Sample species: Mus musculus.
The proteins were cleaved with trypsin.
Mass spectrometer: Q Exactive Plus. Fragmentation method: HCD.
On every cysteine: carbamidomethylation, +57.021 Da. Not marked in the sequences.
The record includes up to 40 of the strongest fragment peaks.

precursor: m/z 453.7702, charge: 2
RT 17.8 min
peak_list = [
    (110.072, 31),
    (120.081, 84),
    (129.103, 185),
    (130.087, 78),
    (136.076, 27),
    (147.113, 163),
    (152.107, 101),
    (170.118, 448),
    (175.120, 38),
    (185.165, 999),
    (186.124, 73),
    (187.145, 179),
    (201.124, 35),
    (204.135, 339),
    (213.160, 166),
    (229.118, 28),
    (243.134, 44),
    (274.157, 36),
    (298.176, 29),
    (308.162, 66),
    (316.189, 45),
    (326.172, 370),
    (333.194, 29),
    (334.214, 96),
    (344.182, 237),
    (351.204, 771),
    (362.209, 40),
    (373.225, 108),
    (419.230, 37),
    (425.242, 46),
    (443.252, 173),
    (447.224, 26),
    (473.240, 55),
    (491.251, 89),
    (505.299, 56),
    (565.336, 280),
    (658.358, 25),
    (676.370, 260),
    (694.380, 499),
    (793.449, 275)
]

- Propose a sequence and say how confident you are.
  LVEK[hydroxyisobutyryl]FGK
Probability: 90%

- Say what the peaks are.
  - imm. F, 120.08
- y(1)-H2O+, 129.10
- y(1)-NH3+, 130.09
- y(1)+, 147.11
- a(2)+, 185.17
- y(2)-H2O+, 186.12
- VE-CO internal, 201.12
- y(2)+, 204.14
- b(2)+, 213.16
- VE internal, 229.12
- EK[hydroxyisobutyryl]-CO internal, 316.19
- EK[hydroxyisobutyryl]-H2O internal, 326.17
- y(3)-H2O+, 333.19
- K[hydroxyisobutyryl]F-CO internal, 334.21
- EK[hydroxyisobutyryl] internal, 344.18
- y(3)+, 351.20
- K[hydroxyisobutyryl]F internal, 362.21
- K[hydroxyisobutyryl]FG internal, 419.23
- VEK[hydroxyisobutyryl]-H2O internal, 425.24
- VEK[hydroxyisobutyryl] internal, 443.25
- EK[hydroxyisobutyryl]F-H2O internal, 473.24
- EK[hydroxyisobutyryl]F internal, 491.25
- y(4)+, 565.34
- y(5)-H2O+, 676.37
- y(5)+, 694.38
- y(6)+, 793.45